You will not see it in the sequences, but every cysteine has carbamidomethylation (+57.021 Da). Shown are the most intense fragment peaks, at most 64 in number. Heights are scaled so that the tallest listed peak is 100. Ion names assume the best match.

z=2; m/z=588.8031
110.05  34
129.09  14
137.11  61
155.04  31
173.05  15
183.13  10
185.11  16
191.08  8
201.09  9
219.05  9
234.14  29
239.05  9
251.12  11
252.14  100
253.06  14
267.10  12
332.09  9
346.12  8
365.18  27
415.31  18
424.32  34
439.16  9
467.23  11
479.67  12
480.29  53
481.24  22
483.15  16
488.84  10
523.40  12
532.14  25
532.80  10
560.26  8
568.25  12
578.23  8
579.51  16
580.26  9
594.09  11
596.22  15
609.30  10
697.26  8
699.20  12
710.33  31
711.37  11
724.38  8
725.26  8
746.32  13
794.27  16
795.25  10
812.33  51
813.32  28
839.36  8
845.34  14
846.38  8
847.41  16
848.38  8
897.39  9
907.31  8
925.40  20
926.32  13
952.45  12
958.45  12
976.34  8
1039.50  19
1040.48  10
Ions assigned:
252.14 → y2
137.11 → y1-H2O
480.29 → y4
812.33 → b7
424.32 → y7(2+)
110.05 → immonium H
710.33 → y6
155.04 → y1
234.14 → y2-H2O
813.32 → b7+i
365.18 → y3
481.24 → y4+i
925.40 → b8
794.27 → b7-H2O
847.41 → y7
173.05 → a2
926.32 → b8+i
958.45 → y8-H2O
568.25 → b5
711.37 → y6+i
467.23 → b4
183.13 → b2-H2O
795.25 → b7-H2O+i
488.84 → y8(2+)
609.30 → y5
439.16 → a4
201.09 → b2
897.39 → a8
697.26 → b6
848.38 → y7+i
976.34 → y8
907.31 → b8-H2O
Proposed sequence: LSEHTEDLPK(+8.01)
Confidence in the match: 99%
Mods: a heavy SILAC label on K10; Intensity explained: 66%; Bond coverage: 8 of 9; Protein match: Negative elongation factor A (NELFA, Q9H3P2); Location: 482-491; Residues whose order the peaks leave open: L1-S2

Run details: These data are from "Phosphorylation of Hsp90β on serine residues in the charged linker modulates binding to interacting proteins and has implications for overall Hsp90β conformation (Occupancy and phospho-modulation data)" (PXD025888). organism=Homo sapiens. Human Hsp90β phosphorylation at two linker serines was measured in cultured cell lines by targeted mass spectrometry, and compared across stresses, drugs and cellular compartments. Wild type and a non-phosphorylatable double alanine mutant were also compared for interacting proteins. Measurements were performed with Orbitrap Fusion as the instrument. The fragment scans are low resolution (about ±0.5 m/z).